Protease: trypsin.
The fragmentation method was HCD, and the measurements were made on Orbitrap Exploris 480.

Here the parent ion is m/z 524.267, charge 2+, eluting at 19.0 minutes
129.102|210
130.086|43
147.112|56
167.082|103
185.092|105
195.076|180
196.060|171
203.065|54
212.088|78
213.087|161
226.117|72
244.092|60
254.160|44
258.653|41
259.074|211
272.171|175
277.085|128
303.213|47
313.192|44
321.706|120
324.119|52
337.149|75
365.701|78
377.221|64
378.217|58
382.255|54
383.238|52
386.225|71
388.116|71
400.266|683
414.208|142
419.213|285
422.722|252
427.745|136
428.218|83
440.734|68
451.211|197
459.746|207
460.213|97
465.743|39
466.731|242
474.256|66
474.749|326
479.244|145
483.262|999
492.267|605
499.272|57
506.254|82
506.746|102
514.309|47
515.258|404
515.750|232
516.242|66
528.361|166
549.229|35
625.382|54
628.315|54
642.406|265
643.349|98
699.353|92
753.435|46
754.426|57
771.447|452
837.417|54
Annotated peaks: [(147.112, "y1+ +K"), (303.213, "y2+ +R"), (400.266, "y3+ +P"), (528.361, "y4+ +K"), (642.406, "y5+ +N"), (321.706, "y5++"), (771.447, "y6+ +E"), (386.225, "y6++"), (459.746, "y7++ +M(+15.99)"), (277.085, "b2+ +EM(+15.99)"), (451.211, "b7++"), (129.102, "y1-H2O+"), (130.086, "y1-NH3+"), (382.255, "y3-H2O+"), (383.238, "y3-NH3+"), (625.382, "y5-NH3+"), (313.192, "y5-NH3++"), (753.435, "y6-H2O+"), (754.426, "y6-NH3+"), (377.221, "y6-H2O++"), (427.745, "y7-CH4SO++"), (213.087, "b2-CH4SO+"), (259.074, "b2-H2O+"), (388.116, "b3-H2O+"), (837.417, "b7-CH4SO+"), (492.267, "parent-CH4SO++"), (515.258, "parent-H2O++"), (515.750, "parent-NH3++")]
Best candidate: EM(+15.99)ENKPRK, probability 99%
PTMs: oxidation on M2
Molecular formula: C42H74N14O15S
Monoisotopic mass: 1046.5179 Da
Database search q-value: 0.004
Neutral mass: 1046.519 Da
Residues whose order the peaks leave open: none